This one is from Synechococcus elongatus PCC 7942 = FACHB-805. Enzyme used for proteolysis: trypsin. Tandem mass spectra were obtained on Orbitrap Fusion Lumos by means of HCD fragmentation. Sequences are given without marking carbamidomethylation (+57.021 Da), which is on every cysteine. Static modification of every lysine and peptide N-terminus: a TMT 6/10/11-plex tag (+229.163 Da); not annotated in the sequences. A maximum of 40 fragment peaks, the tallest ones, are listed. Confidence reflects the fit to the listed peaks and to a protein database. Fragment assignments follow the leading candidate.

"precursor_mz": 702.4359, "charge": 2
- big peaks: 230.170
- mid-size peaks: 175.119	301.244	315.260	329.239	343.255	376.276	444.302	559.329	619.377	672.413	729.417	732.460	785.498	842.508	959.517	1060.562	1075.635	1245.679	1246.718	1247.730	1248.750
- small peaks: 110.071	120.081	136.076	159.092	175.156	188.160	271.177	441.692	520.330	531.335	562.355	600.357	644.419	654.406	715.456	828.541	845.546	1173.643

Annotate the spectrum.
376.276 = y_1 | 562.355 = y_2 | 619.377 = y_3 | 732.460 = y_4 | 845.546 = y_5 | 1075.635 = y_7 | 329.239 = b_1 | 559.329 = b_3 | 672.413 = b_4 | 785.498 = b_5 | 654.406 = b_4-H2O | 301.244 = a_1 | 531.335 = a_3 | 644.419 = a_4 | 159.092 = imm W | 230.170 = cleaved tag

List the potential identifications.
VTEILGWK 99%

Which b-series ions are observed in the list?
b1, b3, b4 and b5.